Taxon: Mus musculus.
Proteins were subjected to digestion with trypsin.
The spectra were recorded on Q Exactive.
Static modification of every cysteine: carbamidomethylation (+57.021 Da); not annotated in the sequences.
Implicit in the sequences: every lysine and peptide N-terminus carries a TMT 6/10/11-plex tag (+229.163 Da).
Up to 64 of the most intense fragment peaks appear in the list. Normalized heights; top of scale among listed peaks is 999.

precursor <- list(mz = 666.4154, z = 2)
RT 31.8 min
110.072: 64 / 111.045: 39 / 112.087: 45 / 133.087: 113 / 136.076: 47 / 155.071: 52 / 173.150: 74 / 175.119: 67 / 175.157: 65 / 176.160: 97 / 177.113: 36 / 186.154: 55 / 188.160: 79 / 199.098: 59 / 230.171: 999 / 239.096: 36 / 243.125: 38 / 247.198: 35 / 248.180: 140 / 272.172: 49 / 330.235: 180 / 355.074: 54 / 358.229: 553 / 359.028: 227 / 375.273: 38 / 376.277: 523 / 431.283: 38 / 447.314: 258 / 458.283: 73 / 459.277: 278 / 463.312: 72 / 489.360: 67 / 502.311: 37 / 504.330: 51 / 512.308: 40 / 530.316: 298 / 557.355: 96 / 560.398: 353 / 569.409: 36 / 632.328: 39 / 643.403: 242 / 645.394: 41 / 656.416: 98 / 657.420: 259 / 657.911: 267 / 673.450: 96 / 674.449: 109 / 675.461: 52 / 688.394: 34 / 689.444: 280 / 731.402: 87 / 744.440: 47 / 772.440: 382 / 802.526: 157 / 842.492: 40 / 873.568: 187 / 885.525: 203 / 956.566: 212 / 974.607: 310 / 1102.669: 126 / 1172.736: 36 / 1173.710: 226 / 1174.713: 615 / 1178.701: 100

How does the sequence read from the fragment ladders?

Converting the precursor at m/z 666.4154 (2+) to neutral mass gives 1330.816 Da.

y series, read from the C-terminus, starting from water plus a proton (19.018):
y1 376.277: +357.259 = K(+229.16)
y2 447.314: +71.037 = A
y3 560.398: +113.084 = L/I
y4 689.444: +129.046 = E
y5 802.526: +113.082 = L/I
y6 873.568: +71.042 = A
y7 974.607: +101.039 = T
From the last y ion up to MH+: 357.22 = Q with the terminal +229.16

b ladder, read from the N-terminal end, beginning with a proton (1.007):
b1 358.229: +357.222 = Q with the terminal +229.16
b2 459.277: +101.048 = T
b3 530.316: +71.039 = A
b4 643.403: +113.087 = L/I
b5 772.440: +129.037 = E
b6 885.525: +113.085 = L/I
b7 956.566: +71.041 = A
The gap from the last b ion to the whole peptide (MH+, less water) is 357.25, which corresponds to K(+229.16)

QTALELAK, calculated mass 1330.823 Da, is the peptide that was matched. The steps do not tell L from I, so the letters chosen there are not shown by the ladders.

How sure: 0.99
Marked peaks: cleaved tag = 230.171, a1 = 330.235, b1 = 358.229, y1 = 376.277, a2 = 431.283, y2 = 447.314, b2 = 459.277, b3-H2O = 512.308, b3 = 530.316, y3 = 560.398, b4 = 643.403, p-H2O²⁺ = 657.420, p-NH3²⁺ = 657.911, y4 = 689.444, b5 = 772.440, y5 = 802.526, y6 = 873.568, b6 = 885.525, b7 = 956.566, y7 = 974.607